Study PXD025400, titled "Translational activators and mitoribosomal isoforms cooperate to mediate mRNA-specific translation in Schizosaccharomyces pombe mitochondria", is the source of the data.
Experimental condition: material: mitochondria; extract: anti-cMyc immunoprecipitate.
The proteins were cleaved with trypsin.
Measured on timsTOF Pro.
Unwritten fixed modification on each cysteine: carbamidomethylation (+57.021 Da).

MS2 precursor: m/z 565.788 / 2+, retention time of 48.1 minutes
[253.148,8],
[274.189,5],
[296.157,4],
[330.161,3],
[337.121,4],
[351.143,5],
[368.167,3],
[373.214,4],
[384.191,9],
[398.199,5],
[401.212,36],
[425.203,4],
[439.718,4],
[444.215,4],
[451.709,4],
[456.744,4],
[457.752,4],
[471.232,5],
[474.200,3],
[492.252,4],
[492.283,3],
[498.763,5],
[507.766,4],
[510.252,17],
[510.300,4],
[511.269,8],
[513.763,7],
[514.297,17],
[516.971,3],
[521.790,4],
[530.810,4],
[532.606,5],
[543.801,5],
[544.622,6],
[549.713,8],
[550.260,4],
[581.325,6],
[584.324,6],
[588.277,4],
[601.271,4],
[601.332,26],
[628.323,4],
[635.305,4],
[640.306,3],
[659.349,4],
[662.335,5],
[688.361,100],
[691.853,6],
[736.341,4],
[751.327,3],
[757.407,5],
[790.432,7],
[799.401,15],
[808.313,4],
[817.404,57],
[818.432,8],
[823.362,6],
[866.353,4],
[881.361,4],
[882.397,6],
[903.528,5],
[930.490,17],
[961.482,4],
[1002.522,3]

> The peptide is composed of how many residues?
It contains 10 residues.

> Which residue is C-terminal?
R = arginine.

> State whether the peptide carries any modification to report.
No modification to report.

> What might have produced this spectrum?
* EALESSLPER	secure

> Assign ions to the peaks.
b3-H2O: 296.157
y3-NH3: 384.191
y3: 401.212
b4-H2O: 425.203
y8-H2O++: 456.744
y4: 514.297
y5: 601.332
y6: 688.361
y7-H2O: 799.401
y7: 817.404
y8: 930.490

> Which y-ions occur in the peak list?
y3, y4, y5, y6, y7 and y8.

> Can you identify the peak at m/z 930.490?
m/z 930.490 = y8; the last 8 residues (LESSLPER), charge 1+.

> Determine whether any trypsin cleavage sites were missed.
There are none.

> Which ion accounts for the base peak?
m/z 688.361 is assigned as y6, that is, the last 6 residues (SSLPER), charge 1+.